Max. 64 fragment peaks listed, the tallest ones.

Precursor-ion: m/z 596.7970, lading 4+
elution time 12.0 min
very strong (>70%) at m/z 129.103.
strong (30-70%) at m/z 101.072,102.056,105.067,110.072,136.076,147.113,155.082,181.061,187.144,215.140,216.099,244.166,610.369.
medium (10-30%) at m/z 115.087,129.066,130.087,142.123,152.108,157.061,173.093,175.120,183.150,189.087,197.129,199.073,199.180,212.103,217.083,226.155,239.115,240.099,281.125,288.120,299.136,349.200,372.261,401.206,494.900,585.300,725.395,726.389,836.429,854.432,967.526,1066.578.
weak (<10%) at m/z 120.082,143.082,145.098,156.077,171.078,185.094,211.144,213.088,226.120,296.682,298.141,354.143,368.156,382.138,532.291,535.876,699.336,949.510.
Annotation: 101.072 is Q immonium | 102.056 is E immonium | 110.072 is H immonium | 129.103 is y1-H2O | 130.087 is y1-NH3 | 147.113 is y1 | 187.144 is a2 | 197.129 is b2-H2O | 212.103 is internal-PGG | 215.140 is b2 | 226.155 is y2-H2O | 244.166 is y2 | 288.120 is internal-TAD | 296.682 is y5-H2O 2+ | 299.136 is internal-PGGS | 354.143 is internal-N(+0.98)HT | 372.261 is y3 | 382.138 is internal-EN(+0.98)H | 401.206 is b4 | 610.369 is y5 | 699.336 is b8 | 725.395 is y6 | 726.389 is y13-H2O 2+ | 836.429 is y7-H2O | 854.432 is y7 | 949.510 is y8-H2O | 967.526 is y8
Call: LTADPGGSSETSSQVLEN(+0.98)HTKPK (confidence 99%)
Mods: deamidation on N18
Molecular formula: C99H162N28O40
Error: +3.6 ppm
Share of listed intensity explained: 55%
Organism: Homo sapiens
Measured neutral mass: 2383.159 Da

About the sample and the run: The sample was prepared from Homo sapiens. Sample conditions: strain: HUVEC (primary human umbilical vein endothelial cells); material: endothelial cells; treatment: interleukin 1-beta; extract: nuclear protein fraction; method: label-free DDA, Q Exactive. Protein digestion was performed with trypsin. MS/MS fragmentation: HCD.